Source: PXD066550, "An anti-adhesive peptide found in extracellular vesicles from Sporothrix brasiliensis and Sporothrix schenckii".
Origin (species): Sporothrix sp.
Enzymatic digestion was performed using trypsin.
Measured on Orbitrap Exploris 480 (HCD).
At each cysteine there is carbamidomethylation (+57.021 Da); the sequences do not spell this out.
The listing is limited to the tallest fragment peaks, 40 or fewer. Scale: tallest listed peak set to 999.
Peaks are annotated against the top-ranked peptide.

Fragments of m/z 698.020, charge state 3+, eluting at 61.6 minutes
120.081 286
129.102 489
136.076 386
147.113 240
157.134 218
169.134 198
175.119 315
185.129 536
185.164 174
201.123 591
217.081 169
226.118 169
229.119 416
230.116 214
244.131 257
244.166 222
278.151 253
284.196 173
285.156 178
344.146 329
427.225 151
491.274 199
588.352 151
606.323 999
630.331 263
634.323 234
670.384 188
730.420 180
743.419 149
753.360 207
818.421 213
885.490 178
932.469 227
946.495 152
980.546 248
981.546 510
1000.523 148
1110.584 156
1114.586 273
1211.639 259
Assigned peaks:
175.119,y1
630.331,y7
743.419,y8
885.490,y10
1000.523,y11
818.421,y16^2
932.469,y18^2
229.119,b2
344.146,b3
753.360,y15-NH3^2
201.123,a2
285.156,int. LGN
Possible peptides:
1. VEDIIQQEHDAALGNGGLGR - 0.90
Mods: none; Chemical formula: C87H142N28O32; Share of listed intensity explained: 29%; Cleavages seen: 8 of 19; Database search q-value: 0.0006; Protein match: Alpha-1,4 glucan phosphorylase (GPH1_1, A0ABP0B8B1); Protein positions: 169-188; Observed mass: 2091.038 Da; Residues whose order the peaks leave open: V1-E2, I5-H9, G14-G19